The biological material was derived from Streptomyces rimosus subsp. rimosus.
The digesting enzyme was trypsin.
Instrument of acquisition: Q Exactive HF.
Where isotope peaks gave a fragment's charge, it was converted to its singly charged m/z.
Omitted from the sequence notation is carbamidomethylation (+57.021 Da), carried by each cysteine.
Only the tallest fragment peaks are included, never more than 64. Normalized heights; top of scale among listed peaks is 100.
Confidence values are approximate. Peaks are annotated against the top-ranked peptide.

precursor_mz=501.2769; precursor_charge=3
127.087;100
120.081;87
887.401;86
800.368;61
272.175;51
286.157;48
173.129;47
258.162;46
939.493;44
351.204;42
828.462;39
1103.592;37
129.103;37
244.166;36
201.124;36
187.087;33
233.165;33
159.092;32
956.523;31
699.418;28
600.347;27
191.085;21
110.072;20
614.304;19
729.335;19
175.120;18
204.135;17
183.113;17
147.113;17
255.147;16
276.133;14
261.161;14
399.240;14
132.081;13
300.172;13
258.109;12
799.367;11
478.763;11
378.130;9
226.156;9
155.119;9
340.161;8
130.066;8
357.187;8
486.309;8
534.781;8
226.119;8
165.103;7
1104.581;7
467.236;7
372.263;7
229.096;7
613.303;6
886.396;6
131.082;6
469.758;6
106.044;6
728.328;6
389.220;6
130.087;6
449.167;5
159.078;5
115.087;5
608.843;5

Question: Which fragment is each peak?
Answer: 147.113: y1 +K; 244.166: y2 +P; 372.263: y3 +K; 486.309: y4 +N; 600.347: y5 +N; 699.418: y6 +V; 828.462: y7 +E; 956.523: y8 +Q; 478.763: y8++; 1103.592: y9 +F; 608.843: y10++ +L; 286.157: b2 +VW; 399.240: b3 +L; 129.103: y1-H2O; 130.087: y1-NH3; 226.156: y2-H2O; 939.493: y8-NH3; 469.758: y8-H2O++; 258.162: a2; 389.220: LFQ internal; 120.081: imm. F; 159.092: imm. W

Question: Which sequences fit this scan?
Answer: VWLFQEVNNKPK (near certain)

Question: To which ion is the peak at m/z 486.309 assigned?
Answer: The peak at m/z 486.309 belongs to y4, i.e. the last 4 residues (NKPK), charge 1+.

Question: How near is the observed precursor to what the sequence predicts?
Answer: With a calculated m/z of 501.2769, the error comes to 0.0 ppm.